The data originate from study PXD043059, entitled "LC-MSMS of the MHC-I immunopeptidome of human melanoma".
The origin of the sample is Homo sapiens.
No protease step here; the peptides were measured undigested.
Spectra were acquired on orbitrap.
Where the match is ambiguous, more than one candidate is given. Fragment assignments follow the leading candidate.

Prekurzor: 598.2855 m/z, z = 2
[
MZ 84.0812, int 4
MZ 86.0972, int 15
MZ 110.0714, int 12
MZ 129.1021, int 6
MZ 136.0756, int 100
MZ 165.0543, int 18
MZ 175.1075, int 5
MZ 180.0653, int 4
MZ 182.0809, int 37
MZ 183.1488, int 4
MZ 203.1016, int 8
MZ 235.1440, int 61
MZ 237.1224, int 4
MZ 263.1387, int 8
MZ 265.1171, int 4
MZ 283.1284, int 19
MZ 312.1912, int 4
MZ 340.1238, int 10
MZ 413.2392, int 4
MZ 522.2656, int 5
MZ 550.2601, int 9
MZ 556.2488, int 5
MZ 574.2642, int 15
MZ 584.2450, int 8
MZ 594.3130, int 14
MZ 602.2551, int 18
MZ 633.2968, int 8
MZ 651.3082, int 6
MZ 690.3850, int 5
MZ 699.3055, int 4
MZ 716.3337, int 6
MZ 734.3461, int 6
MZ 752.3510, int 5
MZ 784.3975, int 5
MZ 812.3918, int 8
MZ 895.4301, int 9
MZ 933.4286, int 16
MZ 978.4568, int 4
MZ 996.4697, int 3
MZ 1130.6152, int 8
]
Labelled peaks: 86.0972 -> immonium L/I | 110.0714 -> immonium H | 136.0756 -> immonium Y | 175.1075 -> int. TT-CO | 182.0809 -> y1 | 203.1016 -> int. TT | 235.1440 -> a2 | 263.1387 -> b2 | 265.1171 -> y2-H2O | 283.1284 -> y2 | 312.1912 -> int. PIT | 340.1238 -> int. DSH | 413.2392 -> int. PITT | 574.2642 -> a5 | 584.2450 -> b5-H2O | 594.3130 -> y5 | 602.2551 -> b5 | 699.3055 -> b6 | 784.3975 -> a7 | 812.3918 -> b7 | 895.4301 -> b8-H2O | 933.4286 -> y8 | 996.4697 -> b9-H2O
Proposed peptide: YVDSHPITTY
Confidence in the match: 99%
Lower-ranked matches: none
Molecular formula: C55H78N12O18
Theoretical neutral mass: 1194.5557 Da
Precursor mass error: +0.6 ppm
Intensity explained: 79%
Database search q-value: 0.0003
Taxon: Homo sapiens
Observed mass: 1194.556 Da
Order taken from the database: Y1-V2, D3-H5